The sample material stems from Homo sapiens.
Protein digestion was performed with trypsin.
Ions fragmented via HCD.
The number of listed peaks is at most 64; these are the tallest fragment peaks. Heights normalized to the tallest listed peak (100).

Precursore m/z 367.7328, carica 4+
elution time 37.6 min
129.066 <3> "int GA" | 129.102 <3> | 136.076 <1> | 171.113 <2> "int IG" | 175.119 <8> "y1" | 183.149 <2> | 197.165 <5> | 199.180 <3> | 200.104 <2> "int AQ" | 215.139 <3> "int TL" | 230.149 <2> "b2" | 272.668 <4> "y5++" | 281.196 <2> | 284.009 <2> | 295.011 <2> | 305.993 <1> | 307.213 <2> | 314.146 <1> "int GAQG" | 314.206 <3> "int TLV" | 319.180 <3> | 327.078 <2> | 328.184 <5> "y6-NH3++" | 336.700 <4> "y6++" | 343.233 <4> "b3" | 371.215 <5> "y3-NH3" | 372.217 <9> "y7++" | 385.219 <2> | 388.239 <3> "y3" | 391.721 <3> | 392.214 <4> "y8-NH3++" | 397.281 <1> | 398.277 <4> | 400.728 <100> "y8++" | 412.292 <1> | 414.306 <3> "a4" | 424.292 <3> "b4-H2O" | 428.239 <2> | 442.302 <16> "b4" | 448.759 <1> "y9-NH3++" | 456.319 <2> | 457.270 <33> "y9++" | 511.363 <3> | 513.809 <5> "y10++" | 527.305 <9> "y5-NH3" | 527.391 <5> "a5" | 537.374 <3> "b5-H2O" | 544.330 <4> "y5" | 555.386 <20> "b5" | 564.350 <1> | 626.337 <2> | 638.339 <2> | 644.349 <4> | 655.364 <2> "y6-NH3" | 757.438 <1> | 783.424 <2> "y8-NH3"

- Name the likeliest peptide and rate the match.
  KTLVLIGAQGVGRR
Estimated probability: 99%